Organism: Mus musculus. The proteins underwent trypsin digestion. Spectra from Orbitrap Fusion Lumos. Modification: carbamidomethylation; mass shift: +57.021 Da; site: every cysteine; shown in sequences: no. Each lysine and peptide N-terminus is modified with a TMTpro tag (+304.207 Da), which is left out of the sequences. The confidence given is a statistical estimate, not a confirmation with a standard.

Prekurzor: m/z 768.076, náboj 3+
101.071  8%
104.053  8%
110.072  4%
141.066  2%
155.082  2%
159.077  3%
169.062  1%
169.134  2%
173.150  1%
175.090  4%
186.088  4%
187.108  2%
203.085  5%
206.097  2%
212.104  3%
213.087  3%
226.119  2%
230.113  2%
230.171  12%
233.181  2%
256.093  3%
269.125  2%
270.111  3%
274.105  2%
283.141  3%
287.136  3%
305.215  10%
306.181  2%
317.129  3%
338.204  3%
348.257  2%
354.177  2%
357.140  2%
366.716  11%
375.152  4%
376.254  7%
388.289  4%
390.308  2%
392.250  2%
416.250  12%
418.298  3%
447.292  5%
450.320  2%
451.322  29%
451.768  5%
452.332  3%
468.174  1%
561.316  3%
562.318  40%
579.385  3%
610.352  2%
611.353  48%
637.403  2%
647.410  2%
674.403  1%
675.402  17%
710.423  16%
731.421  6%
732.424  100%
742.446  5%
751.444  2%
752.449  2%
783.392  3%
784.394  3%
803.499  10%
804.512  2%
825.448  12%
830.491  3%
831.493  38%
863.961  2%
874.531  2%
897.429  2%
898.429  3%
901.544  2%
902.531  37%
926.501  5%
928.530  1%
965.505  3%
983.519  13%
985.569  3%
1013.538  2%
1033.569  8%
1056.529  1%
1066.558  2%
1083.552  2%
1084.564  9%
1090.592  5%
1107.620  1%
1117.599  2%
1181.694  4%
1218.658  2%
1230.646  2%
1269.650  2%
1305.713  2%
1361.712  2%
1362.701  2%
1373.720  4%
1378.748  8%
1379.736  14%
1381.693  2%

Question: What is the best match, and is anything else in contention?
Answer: {"AADIGVAMGQTGTDVCK": 0.99}

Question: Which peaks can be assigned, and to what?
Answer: 101.071 is imm. Q, 104.053 is imm. M, 141.066 is int(TG-H2O), 159.077 is int(TG), 175.090 is int(AM-CO), 186.088 is int(GQ), 203.085 is int(AM), 212.104 is int(QT-H2O), 230.113 is int(QT), 256.093 is int(GTD-H2O), 269.125 is int(GQT-H2O), 274.105 is int(GTD), 287.136 is int(GQT), 305.215 is cleaved tag, 306.181 is y2++, 317.129 is int(MGQ), 348.257 is a1, 375.152 is int(TGTD), 376.254 is b1, 447.292 is b2, 451.322 is y1, 562.318 is b3, 611.353 is y2, 647.410 is a4, 675.402 is b4, 710.423 is y3, 732.424 is b5, 803.499 is a6, 825.448 is y4, 831.493 is b6, 874.531 is a7, 902.531 is b7, 926.501 is y5, 965.505 is y6-H2O, 983.519 is y6, 1033.569 is b8, 1066.558 is y7-H2O, 1084.564 is y7, 1090.592 is b9, 1218.658 is b10, 1269.650 is y9

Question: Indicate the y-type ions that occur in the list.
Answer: y1, y2, y3, y4, y5, y6, y7 and y9.